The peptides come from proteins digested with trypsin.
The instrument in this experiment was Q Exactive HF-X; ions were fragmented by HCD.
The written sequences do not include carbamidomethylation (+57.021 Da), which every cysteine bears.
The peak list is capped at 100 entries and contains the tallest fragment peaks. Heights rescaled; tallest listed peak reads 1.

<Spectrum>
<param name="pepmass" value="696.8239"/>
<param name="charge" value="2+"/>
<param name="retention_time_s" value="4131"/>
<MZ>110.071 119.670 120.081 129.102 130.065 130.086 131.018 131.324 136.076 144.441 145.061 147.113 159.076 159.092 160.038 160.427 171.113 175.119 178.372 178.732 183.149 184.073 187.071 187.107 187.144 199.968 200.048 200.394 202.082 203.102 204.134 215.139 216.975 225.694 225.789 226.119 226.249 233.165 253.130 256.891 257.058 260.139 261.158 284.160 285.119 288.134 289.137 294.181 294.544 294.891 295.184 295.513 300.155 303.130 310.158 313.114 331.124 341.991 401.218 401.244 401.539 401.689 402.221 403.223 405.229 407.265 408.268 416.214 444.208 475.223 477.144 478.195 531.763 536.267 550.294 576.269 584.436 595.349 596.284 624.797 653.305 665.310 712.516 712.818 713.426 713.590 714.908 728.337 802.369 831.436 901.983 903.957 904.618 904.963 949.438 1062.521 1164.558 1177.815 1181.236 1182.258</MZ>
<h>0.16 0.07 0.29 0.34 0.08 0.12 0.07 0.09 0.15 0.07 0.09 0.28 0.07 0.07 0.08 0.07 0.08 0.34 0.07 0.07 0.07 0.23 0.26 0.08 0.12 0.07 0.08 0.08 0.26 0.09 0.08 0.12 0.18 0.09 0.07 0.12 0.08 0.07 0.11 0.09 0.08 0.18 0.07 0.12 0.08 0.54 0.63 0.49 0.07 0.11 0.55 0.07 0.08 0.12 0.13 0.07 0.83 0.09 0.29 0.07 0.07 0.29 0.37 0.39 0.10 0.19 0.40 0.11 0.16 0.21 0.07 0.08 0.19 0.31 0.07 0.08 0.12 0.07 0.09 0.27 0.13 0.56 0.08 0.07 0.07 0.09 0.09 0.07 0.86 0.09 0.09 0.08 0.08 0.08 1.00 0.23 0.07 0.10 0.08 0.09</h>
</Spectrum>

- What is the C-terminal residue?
  That is arginine (R).

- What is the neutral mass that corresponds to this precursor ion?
  That works out to 1391.633 Da: (m/z − 1.00728) × 2.

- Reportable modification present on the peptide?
  No, none to report.

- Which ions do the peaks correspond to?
  175.119 [y1 +R]; 405.229 [y3 +MV]; 536.267 [y4 +M]; 665.310 [y5 +E]; 802.369 [y6 +H]; 401.689 [y6²⁺]; 949.438 [y7 +F]; 475.223 [y7²⁺]; 1062.521 [y8 +I]; 531.763 [y8²⁺]; 596.284 [y9²⁺ +E]; 624.797 [y10²⁺ +G]; 653.305 [y11²⁺ +G]; 145.061 [b2 +SG]; 202.082 [b3 +G]; 331.124 [b4 +E]; 444.208 [b5 +I]; 728.337 [b7 +FH]; 184.073 [b3-H2O]; 313.114 [b4-H2O]; 303.130 [a4]; 416.214 [a5]; 300.155 [GEI internal]; 110.071 [Imm-H]; 120.081 [Imm-F]

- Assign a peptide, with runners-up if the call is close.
  SGGEIFHEMMVR
ID confidence: very strong, 99%

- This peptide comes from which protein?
  Acetolactate synthase (A0A0F7STH7), residues 112 to 123.

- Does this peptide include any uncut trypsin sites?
  Missed cleavages: none.

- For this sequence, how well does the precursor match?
  The theoretical m/z is 696.8236, which gives an error of +0.5 ppm.